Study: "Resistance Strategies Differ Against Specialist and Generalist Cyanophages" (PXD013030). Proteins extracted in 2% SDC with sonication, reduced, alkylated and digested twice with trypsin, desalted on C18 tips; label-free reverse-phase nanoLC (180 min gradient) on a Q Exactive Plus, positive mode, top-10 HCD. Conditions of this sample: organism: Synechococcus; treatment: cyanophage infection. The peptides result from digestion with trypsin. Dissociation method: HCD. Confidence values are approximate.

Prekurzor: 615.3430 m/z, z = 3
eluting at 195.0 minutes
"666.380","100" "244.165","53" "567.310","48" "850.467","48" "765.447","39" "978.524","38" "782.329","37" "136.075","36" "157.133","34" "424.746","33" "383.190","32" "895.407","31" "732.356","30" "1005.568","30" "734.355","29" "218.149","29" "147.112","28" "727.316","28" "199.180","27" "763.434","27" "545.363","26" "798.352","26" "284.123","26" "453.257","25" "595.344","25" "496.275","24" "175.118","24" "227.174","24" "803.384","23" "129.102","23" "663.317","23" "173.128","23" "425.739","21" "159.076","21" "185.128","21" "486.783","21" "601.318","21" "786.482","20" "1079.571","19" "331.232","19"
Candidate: VPADVLAVTGASM[+15.9949]ATLLAK
Assignment confidence: 0.98
Mods: oxidation on M13 | Molecular formula: C81H142N20O26S | Theoretical neutral mass: 1843.0125 Da | Error: -2.9 ppm | Backbone bonds with an ion: 11 of 18 | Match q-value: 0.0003
Explained peaks: 147.11 -> y1; 218.15 -> y2; 331.23 -> y3; 545.36 -> y5; 763.43 -> y7; 850.47 -> y8; 425.74 -> y8^2; 978.52 -> y10; 1079.57 -> y11; 383.19 -> b4; 595.34 -> b6; 666.38 -> b7; 765.45 -> b8; 129.10 -> y1-H2O; 284.12 -> internal-PAD; 496.28 -> internal-PADVL; 567.31 -> internal-PADVLA